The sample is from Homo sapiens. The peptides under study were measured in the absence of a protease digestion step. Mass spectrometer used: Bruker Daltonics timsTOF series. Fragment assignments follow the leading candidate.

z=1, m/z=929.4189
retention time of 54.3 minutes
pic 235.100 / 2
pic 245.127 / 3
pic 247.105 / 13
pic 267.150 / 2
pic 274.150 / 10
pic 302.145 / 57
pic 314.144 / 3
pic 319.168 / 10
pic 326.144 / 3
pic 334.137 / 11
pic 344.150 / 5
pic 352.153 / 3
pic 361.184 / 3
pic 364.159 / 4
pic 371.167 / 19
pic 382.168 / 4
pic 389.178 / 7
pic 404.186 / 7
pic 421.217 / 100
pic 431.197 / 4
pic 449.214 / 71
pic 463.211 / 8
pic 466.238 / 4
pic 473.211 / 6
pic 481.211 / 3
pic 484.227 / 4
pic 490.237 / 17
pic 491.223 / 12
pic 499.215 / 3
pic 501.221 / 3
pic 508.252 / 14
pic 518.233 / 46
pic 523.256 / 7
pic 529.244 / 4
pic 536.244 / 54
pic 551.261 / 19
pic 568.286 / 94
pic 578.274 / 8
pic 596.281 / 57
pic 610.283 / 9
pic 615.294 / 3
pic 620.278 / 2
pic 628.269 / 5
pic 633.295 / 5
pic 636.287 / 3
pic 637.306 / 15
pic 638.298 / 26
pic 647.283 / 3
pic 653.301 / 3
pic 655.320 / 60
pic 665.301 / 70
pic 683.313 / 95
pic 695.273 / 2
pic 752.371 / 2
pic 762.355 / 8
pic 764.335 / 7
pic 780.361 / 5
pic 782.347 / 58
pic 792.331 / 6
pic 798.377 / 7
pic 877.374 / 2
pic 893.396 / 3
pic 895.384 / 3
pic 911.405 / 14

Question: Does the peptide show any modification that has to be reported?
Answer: No, there is none to report.

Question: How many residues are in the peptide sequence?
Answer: The peptide is 8 residues long.

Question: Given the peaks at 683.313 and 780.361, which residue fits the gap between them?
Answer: Measured gap 97.048 versus residue mass 97.053: a match to proline (P).

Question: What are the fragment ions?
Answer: b2 245.127; y2 247.105; a3 274.150; b3 302.145; y3 334.137; int FFS-H2O 364.159; int FFS 382.168; a4 421.217; b4-H2O 431.197; b4 449.214; y4 481.211; int PGFFS 536.244; a5 568.286; b5-H2O 578.274; b5 596.281; y5 628.269; int PGFFSP 633.295; a6 655.320; b6-H2O 665.301; b6 683.313; a7 752.371; b7-H2O 762.355; y7-H2O 764.335; b7 780.361; y7 782.347; precursor-H2O 911.405

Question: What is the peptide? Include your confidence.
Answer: FPGFFSPM, probability 0.99

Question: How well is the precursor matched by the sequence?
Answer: -4.0 ppm, based on a calculated m/z of 929.4226.

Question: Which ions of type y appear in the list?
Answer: y2, y3, y4, y5 and y7.

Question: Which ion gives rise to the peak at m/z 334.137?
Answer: The peak at m/z 334.137 is assigned to y3, which represents the last 3 residues (SPM), charge 1+.